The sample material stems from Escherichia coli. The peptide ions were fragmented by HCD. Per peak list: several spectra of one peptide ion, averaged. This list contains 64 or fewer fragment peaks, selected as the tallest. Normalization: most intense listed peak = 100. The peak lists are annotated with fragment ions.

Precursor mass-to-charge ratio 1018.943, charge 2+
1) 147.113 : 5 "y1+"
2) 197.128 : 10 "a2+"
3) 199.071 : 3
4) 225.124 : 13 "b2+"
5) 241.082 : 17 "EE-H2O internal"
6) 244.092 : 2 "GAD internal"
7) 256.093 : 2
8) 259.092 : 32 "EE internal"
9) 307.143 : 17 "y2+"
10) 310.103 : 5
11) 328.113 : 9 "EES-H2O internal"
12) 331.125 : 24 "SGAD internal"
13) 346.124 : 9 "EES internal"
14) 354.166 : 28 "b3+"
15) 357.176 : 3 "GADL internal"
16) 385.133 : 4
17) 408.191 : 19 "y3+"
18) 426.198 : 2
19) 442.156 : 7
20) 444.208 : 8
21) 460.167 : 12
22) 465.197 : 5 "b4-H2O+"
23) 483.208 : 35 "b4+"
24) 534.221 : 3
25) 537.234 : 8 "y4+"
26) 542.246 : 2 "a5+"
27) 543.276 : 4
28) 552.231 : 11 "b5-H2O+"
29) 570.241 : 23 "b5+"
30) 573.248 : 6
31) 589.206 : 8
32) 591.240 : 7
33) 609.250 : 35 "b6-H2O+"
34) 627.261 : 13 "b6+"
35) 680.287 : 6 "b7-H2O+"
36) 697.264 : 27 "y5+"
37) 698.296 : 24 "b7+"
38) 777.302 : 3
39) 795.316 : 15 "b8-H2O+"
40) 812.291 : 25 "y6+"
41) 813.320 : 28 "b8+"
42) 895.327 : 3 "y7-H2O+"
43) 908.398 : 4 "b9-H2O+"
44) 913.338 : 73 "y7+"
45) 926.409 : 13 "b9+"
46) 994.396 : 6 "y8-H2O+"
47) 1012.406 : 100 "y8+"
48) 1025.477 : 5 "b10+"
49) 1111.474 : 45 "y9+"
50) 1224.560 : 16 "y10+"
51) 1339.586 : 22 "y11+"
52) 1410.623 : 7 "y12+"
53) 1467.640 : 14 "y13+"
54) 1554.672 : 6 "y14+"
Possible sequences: {"Q[Gln->pyro-Glu]IEESGADLVVTDC[Carbamidomethyl]ETC[Carbamidomethyl]K": 0.99}
Modified residues: cyclisation to pyroglutamate on Q1, carbamidomethylation on C14 and carbamidomethylation on C17 | Intensity explained: 91% | Bond coverage: 16 of 17 | Protein: Anaerobic glycerol-3-phosphate dehydrogenase subunit C (glpC, P0A996) | Organism: Escherichia coli